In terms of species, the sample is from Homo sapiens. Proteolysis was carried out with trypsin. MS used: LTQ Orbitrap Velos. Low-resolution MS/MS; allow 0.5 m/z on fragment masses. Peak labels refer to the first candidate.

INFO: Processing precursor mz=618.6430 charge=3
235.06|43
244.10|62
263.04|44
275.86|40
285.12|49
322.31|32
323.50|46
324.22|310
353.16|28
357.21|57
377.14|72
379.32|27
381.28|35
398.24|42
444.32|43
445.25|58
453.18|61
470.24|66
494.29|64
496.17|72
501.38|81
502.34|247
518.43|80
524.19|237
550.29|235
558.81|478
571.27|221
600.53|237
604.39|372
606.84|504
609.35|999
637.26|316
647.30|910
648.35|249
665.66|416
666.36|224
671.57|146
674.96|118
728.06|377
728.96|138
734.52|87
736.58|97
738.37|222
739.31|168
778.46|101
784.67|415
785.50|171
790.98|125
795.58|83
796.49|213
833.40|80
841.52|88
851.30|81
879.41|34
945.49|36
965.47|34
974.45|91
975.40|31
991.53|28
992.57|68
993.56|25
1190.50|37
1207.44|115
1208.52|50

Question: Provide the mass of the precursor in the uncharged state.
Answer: Multiplying (m/z − 1.00728) by 3 gives a neutral mass of 1852.907 Da.

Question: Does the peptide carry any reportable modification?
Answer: The answer is yes: a heavy SILAC label on R16.

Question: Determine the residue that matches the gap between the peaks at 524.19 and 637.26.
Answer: The residue matching the gap of 113.07 is leucine or isoleucine (L/I), residue mass 113.08.

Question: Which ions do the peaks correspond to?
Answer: 453.18 y4, 550.29 y5 +P, 275.86 y5^2, 647.30 y6 +P, 324.22 y6^2, 445.25 y8^2 +NQ, 502.34 y9^2 +N, 558.81 y10^2 +L, 609.35 y11^2 +T, 665.66 y12^2 +L, 796.49 y14^2 +NF, 263.04 b2 +DF, 377.14 b3 +N, 524.19 b4 +F, 637.26 b5 +L, 738.37 b6 +T, 851.30 b7 +L, 965.47 b8 +N, 1207.44 b10 +NQ, 604.39 b10^2, 778.46 b14^2, 600.53 y11-H2O^2, 833.40 b7-H2O, 1190.50 b10-NH3, 235.06 a2, 496.17 a4, 648.35 y6+i, 1208.52 b10+i

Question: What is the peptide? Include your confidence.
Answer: DFNFLTLNNQPPPGNR[Label:13C(6)15N(4)]
Assignment confidence: secure

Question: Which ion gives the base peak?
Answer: The peak at m/z 609.35 is the ion y11^2, which here means the last 11 residues (TLNNQPPPGNR), charge 2+.

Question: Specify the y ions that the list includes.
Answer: y4, y5, y6, y8, y9, y10, y11, y12 and y14.

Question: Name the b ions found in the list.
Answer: b2, b3, b4, b5, b6, b7, b8, b10 and b14.